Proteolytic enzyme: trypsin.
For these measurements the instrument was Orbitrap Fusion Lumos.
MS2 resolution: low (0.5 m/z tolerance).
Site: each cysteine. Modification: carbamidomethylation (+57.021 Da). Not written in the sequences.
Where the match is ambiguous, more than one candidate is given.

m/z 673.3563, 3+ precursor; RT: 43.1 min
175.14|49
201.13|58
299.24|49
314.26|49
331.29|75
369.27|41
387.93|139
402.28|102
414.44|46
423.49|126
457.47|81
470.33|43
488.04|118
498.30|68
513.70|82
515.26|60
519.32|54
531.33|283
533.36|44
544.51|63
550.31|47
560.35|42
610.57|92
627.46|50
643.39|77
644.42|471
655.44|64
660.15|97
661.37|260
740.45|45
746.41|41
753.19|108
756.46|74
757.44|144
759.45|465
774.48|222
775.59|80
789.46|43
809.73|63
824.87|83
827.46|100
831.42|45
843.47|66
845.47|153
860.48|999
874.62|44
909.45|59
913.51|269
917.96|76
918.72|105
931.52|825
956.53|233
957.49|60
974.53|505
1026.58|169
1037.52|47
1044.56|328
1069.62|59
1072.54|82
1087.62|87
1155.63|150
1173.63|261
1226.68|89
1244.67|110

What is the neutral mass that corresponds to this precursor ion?
Multiplying (m/z − 1.00728) by 3 gives a neutral mass of 2017.047 Da.

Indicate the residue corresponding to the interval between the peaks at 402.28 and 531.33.
The step is 129.05; glutamate (E) has residue mass 129.04 and matches it.

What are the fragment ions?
{"y1 +R": 175.14, "y3 +QV": 402.28, "y4 +E": 531.33, "y5 +I": 644.42, "y6 +D": 759.45, "y7 +T": 860.48, "y8 +A": 931.52, "y9 +L": 1044.56, "y10 +E": 1173.63, "y11 +A": 1244.67, "b3 +QGI": 299.24, "b5 +SF": 533.36, "b6 +Q": 661.37, "b7 +L": 774.48, "b7++": 387.93, "b8 +A": 845.47, "b8++": 423.49, "b9 +E": 974.53, "b9++": 488.04, "b10 +L": 1087.62, "b10++": 544.51, "y5-NH3": 627.46, "y7-NH3": 843.47, "y9-H2O": 1026.58, "y10-H2O": 1155.63, "y11-H2O": 1226.68, "b4-NH3": 369.27, "b5-H2O": 515.26, "b6-H2O": 643.39, "b7-H2O": 756.46, "b7-NH3": 757.44, "b8-H2O": 827.46, "b9-H2O": 956.53, "b10-H2O": 1069.62, "a7": 746.41, "y8-H2O or b17-H2O++": 913.51, "b7 isotope": 775.59}

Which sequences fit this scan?
QGISFQLAELATDIEQVR - 99%